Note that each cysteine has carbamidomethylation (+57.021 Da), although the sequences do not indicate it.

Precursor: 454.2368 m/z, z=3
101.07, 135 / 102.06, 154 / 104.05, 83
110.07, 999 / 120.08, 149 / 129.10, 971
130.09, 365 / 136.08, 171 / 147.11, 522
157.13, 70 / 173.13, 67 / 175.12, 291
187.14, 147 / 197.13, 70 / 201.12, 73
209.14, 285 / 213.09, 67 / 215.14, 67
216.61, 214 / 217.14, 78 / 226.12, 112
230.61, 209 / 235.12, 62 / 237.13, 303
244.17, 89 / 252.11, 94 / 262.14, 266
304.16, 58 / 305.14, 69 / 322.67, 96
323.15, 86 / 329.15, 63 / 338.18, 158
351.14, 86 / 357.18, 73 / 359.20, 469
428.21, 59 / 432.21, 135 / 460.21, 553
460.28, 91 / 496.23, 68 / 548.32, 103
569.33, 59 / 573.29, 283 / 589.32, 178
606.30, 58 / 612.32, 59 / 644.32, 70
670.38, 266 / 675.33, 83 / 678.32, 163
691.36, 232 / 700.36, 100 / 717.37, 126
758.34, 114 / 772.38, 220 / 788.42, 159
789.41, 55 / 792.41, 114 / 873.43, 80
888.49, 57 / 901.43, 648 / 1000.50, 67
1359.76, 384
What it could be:
1) HNAHLAQEVVDK (prob. 0.99)
Modified residues: none | Chemical formula: C58H93N19O19 | Error: -0.7 ppm | Intensity explained: 62% | Cleavages seen: 11 of 11 | Protein: Sperm-associated antigen 6 (TB927.1.2670, Q4GYV5) | Organism: Trypanosoma brucei | Order taken from the database: none
Peak labels:
101.07,imm Q
102.06,imm E
110.07,imm H
129.10,y1-H2O
130.09,y1-NH3
147.11,y1
230.61,b4++
252.11,b2
262.14,y2
305.14,b3-H2O
322.67,b6++
323.15,b3
329.15,int. AQE
357.18,int. QEV
359.20,y6++
428.21,int. AQEV
432.21,a4
460.21,b4
460.28,y4
573.29,b5
589.32,y5
612.32,y11++
644.32,b6
700.36,y6-NH3
717.37,y6
772.38,b7
788.42,y7
873.43,a8
901.43,b8
1000.50,b9

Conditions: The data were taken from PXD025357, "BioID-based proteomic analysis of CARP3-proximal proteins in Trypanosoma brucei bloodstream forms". The analysed material came from Trypanosoma brucei. Experimental condition: material: cells; time: bloodstream form. Protein cleavage by trypsin. Analysis was carried out on Q Exactive. Fragments with a clear isotope pattern were recalculated as singly charged ions.